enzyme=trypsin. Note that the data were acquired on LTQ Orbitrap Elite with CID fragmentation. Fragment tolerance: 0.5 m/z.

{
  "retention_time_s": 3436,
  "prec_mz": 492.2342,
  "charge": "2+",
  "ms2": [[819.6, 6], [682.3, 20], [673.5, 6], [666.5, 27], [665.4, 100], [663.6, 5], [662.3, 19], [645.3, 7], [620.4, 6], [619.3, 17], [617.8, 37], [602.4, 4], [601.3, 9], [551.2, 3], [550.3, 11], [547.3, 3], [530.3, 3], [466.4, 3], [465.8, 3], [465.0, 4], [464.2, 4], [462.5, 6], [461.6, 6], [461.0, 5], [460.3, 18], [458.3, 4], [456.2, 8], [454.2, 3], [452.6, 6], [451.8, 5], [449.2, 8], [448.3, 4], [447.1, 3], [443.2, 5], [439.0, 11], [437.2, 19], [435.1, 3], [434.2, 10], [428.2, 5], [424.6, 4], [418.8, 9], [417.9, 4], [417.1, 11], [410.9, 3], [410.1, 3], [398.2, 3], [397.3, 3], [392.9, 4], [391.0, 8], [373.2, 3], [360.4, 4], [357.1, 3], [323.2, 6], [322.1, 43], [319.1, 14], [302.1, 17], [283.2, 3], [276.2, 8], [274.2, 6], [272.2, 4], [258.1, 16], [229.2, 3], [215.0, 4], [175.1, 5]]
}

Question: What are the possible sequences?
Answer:
1. FK[Carbamyl]DIDM[Oxidation]R (confidence 0.90)

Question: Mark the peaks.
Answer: 175.1 -> y1; 302.1 -> b2-NH3; 319.1 -> b2; 322.1 -> y2; 417.1 -> b3-NH3; 417.9 -> b3-NH3 isotope; 418.8 -> y6^2; 434.2 -> b3; 435.1 -> b3 isotope; 437.2 -> y3; 530.3 -> b4-NH3; 547.3 -> b4; 550.3 -> y4; 551.2 -> y4 isotope; 645.3 -> b5-NH3; 662.3 -> b5; 665.4 -> y5; 666.5 -> y5 isotope

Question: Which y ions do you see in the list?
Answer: y1, y2, y3, y4, y5 and y6.

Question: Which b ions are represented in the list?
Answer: b2, b3, b4 and b5.

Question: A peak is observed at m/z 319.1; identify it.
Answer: Assignment for m/z 319.1: b2, i.e. the first 2 residues (FK), charge 1+.

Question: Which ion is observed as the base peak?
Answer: m/z 665.4 is y5: the last 5 residues (DIDMR), charge 1+.